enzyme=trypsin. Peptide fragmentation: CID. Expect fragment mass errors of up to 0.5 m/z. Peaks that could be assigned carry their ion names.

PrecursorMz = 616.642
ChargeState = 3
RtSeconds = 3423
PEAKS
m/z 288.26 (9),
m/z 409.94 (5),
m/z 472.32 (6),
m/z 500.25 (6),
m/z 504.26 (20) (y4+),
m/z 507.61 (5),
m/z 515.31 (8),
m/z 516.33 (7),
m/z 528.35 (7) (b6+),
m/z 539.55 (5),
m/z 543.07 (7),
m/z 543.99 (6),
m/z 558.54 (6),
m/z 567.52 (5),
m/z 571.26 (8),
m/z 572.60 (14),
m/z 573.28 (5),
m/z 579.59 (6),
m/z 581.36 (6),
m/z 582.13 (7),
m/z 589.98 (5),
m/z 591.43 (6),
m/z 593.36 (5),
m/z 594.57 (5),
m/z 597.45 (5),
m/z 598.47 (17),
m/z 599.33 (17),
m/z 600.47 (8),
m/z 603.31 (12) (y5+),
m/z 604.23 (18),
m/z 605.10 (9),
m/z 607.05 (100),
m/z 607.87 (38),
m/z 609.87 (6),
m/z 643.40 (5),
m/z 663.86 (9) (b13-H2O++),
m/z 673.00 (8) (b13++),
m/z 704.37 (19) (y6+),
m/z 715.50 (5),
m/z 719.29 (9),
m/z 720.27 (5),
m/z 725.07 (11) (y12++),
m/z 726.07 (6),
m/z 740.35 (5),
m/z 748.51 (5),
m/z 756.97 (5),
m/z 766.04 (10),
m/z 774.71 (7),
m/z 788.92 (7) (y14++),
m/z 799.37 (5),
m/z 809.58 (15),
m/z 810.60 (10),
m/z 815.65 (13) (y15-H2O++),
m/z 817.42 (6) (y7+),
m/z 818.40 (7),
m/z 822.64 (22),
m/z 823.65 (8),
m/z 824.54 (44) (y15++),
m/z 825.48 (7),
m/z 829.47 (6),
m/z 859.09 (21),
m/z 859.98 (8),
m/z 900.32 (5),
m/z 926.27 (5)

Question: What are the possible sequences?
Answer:
- AEAGAKPYDQLTVEEAR - 0.99

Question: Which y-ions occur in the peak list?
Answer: y4, y5, y6, y7, y12, y14 and y15.